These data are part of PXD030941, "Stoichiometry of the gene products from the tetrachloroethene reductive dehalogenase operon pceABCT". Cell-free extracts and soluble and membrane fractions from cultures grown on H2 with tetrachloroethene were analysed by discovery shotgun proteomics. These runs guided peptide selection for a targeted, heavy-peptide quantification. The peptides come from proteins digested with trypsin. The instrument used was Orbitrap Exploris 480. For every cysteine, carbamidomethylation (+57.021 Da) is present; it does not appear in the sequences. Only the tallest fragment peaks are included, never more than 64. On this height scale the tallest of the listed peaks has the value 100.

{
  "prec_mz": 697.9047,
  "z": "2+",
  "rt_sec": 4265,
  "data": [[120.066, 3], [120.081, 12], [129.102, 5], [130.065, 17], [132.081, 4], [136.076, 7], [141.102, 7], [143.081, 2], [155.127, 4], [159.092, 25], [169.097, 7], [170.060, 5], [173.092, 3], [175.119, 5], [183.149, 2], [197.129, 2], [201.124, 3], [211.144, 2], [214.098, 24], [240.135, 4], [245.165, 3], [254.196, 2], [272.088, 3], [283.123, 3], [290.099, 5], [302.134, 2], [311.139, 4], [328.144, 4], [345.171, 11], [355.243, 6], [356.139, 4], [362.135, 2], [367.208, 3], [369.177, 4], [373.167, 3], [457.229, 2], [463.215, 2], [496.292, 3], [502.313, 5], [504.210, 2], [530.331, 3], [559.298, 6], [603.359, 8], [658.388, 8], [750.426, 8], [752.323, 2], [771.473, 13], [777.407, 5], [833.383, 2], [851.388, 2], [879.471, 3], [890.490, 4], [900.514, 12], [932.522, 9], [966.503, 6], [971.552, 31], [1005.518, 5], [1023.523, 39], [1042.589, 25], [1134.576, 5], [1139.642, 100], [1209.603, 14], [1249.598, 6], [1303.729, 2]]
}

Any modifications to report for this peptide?
No modification to report.

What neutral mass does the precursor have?
Result 1393.795 Da; calc: (m/z − 1.00728) × 2.

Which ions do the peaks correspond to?
175.119 [y(1)] | 530.331 [y(4)] | 658.388 [y(5)] | 771.473 [y(6)] | 900.514 [y(7)] | 971.552 [y(8)] | 1042.589 [y(9)] | 1139.642 [y(10)] | 143.081 [b(2)] | 240.135 [PAA internal] | 369.177 [PAAE internal]

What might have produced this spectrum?
1) AAIPAAELQELLR | 99%